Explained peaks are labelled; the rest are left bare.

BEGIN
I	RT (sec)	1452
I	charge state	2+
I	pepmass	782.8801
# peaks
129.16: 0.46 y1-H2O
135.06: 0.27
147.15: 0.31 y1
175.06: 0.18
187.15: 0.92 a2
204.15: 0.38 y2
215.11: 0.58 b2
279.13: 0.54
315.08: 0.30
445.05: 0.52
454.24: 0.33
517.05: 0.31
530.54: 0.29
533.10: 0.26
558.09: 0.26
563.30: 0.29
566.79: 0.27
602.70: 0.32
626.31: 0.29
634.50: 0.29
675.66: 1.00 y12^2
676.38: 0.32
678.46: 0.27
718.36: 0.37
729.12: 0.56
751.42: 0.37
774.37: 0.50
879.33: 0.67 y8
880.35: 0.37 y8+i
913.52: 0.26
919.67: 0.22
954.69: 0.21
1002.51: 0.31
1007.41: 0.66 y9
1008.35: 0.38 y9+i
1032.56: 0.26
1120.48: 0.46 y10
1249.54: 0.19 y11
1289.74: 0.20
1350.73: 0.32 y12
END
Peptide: TLTELKDDMNAEGK (prob. 99%)
Molecular formula: C64H109N17O26S
Theoretical neutral mass: 1563.7450 Da
Error: +0.4 ppm
Explained intensity: 44%
Backbone bonds with an ion: 7 of 13
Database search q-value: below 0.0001
Taxon: Mus musculus
Measured neutral mass: 1563.746 Da
Order not shown by the fragments: T1-L2, D7-E12

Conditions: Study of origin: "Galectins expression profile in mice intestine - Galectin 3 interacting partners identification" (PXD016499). The sample is from Mus musculus. Sample details: strain: C57BL/6; material: jejunum enterocytes. The peptides come from proteins digested with trypsin. MS/MS fragmentation: HCD. Fragment m/z values are accurate only to about 0.5.